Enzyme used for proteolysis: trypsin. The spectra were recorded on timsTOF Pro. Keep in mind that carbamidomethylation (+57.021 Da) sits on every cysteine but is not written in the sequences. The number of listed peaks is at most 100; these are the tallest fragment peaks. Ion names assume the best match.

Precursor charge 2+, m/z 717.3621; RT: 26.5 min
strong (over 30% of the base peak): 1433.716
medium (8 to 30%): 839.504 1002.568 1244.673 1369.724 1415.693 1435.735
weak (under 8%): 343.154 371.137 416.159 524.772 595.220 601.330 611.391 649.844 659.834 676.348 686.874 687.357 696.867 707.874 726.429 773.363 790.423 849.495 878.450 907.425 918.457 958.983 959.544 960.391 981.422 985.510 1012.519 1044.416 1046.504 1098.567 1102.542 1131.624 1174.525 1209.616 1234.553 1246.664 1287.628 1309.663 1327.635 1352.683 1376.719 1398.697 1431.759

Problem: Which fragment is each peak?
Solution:
611.391 → y(5)
839.504 → y(7) +ID
1002.568 → y(8) +Y
1244.673 → y(10) +NQ
595.220 → b(4)
960.391 → b(7) +IDH
1174.525 → b(9) +TL
1044.416 → b(8)-NH3
1433.716 → precursor

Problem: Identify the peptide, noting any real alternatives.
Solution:
1. (+42.01)-M(+15.99)NQYIDHTLLK, probability 99%

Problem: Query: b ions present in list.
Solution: b4, b7 and b9.